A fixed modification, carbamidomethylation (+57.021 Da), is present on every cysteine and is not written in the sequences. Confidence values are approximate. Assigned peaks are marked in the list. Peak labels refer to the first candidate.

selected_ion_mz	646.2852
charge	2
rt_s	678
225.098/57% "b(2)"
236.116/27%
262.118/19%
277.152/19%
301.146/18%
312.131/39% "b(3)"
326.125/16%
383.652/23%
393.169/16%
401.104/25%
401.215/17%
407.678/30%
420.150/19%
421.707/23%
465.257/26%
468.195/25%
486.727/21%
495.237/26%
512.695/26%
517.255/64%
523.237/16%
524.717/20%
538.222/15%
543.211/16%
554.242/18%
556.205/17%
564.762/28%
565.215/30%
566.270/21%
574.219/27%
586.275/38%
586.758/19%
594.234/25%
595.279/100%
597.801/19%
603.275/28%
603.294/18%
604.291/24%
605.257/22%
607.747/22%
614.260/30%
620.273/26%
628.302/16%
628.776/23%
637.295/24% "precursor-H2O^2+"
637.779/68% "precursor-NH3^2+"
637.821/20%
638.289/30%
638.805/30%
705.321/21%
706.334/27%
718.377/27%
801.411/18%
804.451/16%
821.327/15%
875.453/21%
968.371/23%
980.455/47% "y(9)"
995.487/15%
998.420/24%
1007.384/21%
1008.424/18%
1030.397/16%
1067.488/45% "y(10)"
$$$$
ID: SHSMETMVGGQK (possible)
Neutral mass: 1290.556 Da

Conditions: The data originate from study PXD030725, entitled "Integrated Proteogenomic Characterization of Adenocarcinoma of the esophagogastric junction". Origin (species): Homo sapiens. The sample: material: esophagogastric junction tissue. enzyme=trypsin. Measured on autoflex.